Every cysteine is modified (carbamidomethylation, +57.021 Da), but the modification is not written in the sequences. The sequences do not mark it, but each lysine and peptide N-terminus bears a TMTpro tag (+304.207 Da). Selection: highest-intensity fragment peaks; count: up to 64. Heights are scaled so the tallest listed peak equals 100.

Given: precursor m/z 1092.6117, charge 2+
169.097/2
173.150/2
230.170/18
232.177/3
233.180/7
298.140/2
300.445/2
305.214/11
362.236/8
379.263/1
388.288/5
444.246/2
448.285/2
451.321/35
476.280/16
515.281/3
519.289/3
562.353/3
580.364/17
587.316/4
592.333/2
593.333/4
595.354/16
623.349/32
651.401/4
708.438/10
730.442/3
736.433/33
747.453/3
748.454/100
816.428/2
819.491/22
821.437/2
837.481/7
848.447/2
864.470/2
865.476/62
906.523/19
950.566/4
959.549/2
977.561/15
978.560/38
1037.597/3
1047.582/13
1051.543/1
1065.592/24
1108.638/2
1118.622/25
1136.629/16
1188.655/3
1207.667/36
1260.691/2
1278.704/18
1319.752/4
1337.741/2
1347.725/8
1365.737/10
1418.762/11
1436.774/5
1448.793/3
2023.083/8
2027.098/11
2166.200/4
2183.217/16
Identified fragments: 451.32 y1, 580.36 y2, 651.40 y3, 748.45 y4, 819.49 y5, 906.52 y6, 977.56 y7, 1319.75 y11, 1448.79 y12, 362.24 b1, 476.28 b2, 623.35 b3, 736.43 b4, 865.48 b5, 978.56 b6, 1065.59 b7, 1136.63 b8, 1207.67 b9, 1278.70 b10, 1365.74 b11, 1436.77 b12, 562.35 y2-H2O, 730.44 y4-H2O, 959.55 y7-H2O, 1188.66 y10-H2O, 848.45 b5-NH3, 1047.58 b7-H2O, 1118.62 b8-H2O, 1260.69 b10-H2O, 1347.73 b11-H2O, 1418.76 b12-H2O, 448.29 a2, 595.35 a3, 708.44 a4, 837.48 a5, 950.57 a6, 1037.60 a7, 1108.64 a8, 1337.74 a11, 169.10 int. AP, 298.14 int. PAE, 305.21 tag ion
Sequences that fit:
1. GNFLELSAAASAPAEK | high
Formula: C85[13C]14H160N20[15N]4O30
Calculated mass: 2183.2083 Da
Matched intensity: 86%
Cleavages seen: 15 of 15
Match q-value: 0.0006
Neutral mass: 2183.209 Da
Order not shown by the fragments: none

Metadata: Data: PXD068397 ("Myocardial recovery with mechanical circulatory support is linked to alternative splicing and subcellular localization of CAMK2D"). The analysed material came from Homo sapiens. Proteolysis was carried out with trypsin. The instrument used was Q Exactive HF-X. Peaks come from MaxQuant's processed lists, in which most multiply charged fragments are given as 1+.